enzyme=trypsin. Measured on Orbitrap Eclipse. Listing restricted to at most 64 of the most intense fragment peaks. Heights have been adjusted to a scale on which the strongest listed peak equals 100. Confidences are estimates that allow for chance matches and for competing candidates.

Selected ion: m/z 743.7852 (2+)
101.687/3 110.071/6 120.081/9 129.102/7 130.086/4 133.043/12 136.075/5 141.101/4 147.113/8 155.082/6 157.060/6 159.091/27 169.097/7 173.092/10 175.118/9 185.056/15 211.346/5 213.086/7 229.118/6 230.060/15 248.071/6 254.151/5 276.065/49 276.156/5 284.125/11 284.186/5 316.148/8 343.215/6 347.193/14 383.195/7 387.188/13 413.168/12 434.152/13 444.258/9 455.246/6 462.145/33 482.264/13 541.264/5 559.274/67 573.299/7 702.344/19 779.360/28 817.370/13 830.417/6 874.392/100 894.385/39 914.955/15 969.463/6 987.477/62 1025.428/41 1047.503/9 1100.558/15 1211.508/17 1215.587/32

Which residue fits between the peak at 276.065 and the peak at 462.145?
A gap of 186.080 fits tryptophan (W), residue mass 186.079.

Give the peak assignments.
129.10  y1-H2O
130.09  y1-NH3
133.04  a1
136.08  immonium Y
147.11  y1
159.09  immonium W
213.09  int. PD
248.07  a2
276.07  b2
276.16  y2
284.13  int. PDA
347.19  y3
413.17  int. PDAE
434.15  a3
462.15  b3
541.26  y5-H2O
559.27  y5
779.36  y7
894.39  y8
1025.43  y9
1211.51  y10

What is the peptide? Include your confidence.
C[Carbamidomethyl]DWMDGYPDAEK
Conf.: high, 99%
Further peaks fit a co-eluting peptide: ATVDLLGDEETPAR [z=2] - b2 173.09, y1 175.12, b4 387.19, y4 444.26, y5 573.30, y6 702.34, y7 817.37, y8 874.39, y9 987.48, y10 1100.56, y11 1215.59